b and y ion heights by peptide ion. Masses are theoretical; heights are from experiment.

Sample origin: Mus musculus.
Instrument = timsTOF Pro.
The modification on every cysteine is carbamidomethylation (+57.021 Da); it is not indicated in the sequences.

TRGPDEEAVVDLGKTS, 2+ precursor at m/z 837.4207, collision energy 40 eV
315.178 629 b3
335.193 555 y3
392.214 250 y4
505.298 481 y5
527.257 564 b5
620.325 592 y6
719.393 518 y7
785.342 444 b7
856.380 999 b8
955.448 83 b9
1054.516 194 b10

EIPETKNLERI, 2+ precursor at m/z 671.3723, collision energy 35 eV
417.246 188 y3
530.330 411 y4
570.277 280 b5
644.373 297 y5
698.372 291 b6
772.468 354 y6
812.415 285 b7
873.515 999 y7
1002.558 285 y8
1054.542 234 b9
1099.611 348 y9

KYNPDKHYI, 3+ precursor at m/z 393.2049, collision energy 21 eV
295.165 999 y2
386.703 625 y6++
406.208 950 b3
432.224 81 y3
442.225 901 b7++
443.725 479 y7++
523.756 552 b8++
525.256 926 y8++
560.319 674 y4
618.288 495 b5
675.346 390 y5
746.383 406 b6
772.399 885 y6
886.442 252 y7

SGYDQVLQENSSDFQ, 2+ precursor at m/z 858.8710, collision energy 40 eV
423.151 601 b4
496.204 591 y4
551.210 479 b5
650.278 999 b6
763.362 408 b7
826.321 805 y7
891.421 296 b8
954.380 836 y8
1067.464 489 y9

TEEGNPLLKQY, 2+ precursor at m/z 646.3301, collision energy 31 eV
310.140 569 y2
360.140 601 b3
438.235 398 y3
531.205 902 b5
551.319 999 y4
628.257 408 b6
664.403 365 y5
741.341 516 b7
761.456 559 y6
854.425 849 b8
875.499 741 y7
932.520 623 y8
982.520 516 b9
1061.563 365 y9

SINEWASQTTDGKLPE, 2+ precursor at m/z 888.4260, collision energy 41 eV
315.166 690 b3
358.197 927 y3
444.209 999 b4
543.314 762 y5
630.288 525 b5
658.341 206 y6
701.325 773 b6
759.388 258 y7
788.357 598 b7
860.436 608 y8
916.416 381 b8
988.495 711 y9
1075.527 196 y10

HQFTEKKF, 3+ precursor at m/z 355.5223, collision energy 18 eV
413.193 999 b3
422.276 377 y3
514.241 622 b4
551.319 408 y4
652.366 693 y5
771.378 102 b6